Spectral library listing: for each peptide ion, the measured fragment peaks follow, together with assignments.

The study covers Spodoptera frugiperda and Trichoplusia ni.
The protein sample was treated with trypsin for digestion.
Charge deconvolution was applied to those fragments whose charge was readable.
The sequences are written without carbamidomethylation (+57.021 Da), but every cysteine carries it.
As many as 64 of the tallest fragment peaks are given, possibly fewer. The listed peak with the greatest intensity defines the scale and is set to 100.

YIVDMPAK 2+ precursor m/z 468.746
120.08 11
129.10 15 y1-H2O
130.09 4 y1-NH3
136.06 4
136.08 95 imm(Y)
143.12 3
144.39 2
147.10 2
147.11 17 y1
169.10 3 int PA
175.12 9
178.21 13
183.15 3
185.17 3
199.18 20
201.12 3 y2-NH3
204.13 5
215.10 3 int VD
215.14 3
218.15 6 y2
226.12 4
226.15 3
227.18 11
228.14 4
244.59 3
249.16 100 a2
262.14 6
277.16 15 b2
295.45 3
297.19 4 y3-H2O
315.20 64 y3
343.16 6
446.24 33 y4
450.24 4
544.34 3
561.27 14 y5
579.29 5
580.29 11
659.38 15
660.34 86 y6
708.33 14
709.34 61
773.42 13 y7
822.43 45
Match confidence: very high

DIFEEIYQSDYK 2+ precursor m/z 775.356
120.07 3
120.08 64 imm(F)
129.10 6 y1-H2O
130.09 3 y1-NH3
136.08 20 imm(Y)
141.10 3
147.11 12 y1
159.09 3
175.09 12
200.14 3
201.12 100 a2
229.12 44 b2
244.17 3
249.12 32 int FE-CO
259.09 5 int EE
270.14 10
272.17 14
277.12 55 int FE
287.17 51
292.13 13 int YQ
306.16 6
310.18 28 y2
331.12 5 int QSD
372.18 4 int EEI
376.19 13 b3
406.16 37 int FEE
425.21 10 y3
455.57 3
494.20 6
505.23 4 b4
512.24 52 y4
519.24 5
520.88 3
585.79 4
623.26 9 y5-NH3
634.28 11 b5
640.29 23 y5
732.50 5
803.36 85 y6
805.36 4
830.88 3
916.45 57 y7
1027.47 8 y8-H2O
1032.50 17
1045.49 81 y8
1174.54 54 y9
1176.55 5
1321.57 19
1322.59 14
1322.94 4
1323.62 5
Match confidence: very high

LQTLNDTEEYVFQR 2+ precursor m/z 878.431
131.12 14
144.25 9
145.99 9
147.40 42
156.50 9
165.25 9
178.23 49
242.15 53 b2
325.19 22 b3-H2O
343.20 17 b3
430.33 10
450.24 15 y3
814.47 14
841.41 15 y6
1071.51 37 y8
1100.46 16
1186.54 46 y9
1187.52 13
1300.60 100 y10
1413.66 44 y11
1414.68 13
1514.72 94 y12
Match confidence: very high

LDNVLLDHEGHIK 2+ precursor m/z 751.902
129.10 10 y1-H2O
147.11 14 y1
173.13 10
178.21 17
186.12 8 int NV-CO
201.12 9 a2
214.12 13 int NV
229.12 18 b2
230.08 11 int DN
244.17 10
260.20 15 y2
298.18 13
322.94 10
329.15 10 int DNV
343.16 100 b3
383.17 43
387.04 9
414.23 39 a4
442.23 30 b4
454.28 17 y4
531.29 10 y9^2
555.32 15 b5
583.32 11 y5
689.30 16
720.38 45 y6
734.35 29
802.38 14
835.41 69 y7
948.49 83 y8
1061.57 86 y9
1062.58 62
1063.61 11
1088.57 13
1243.61 24 b11
Match confidence: very high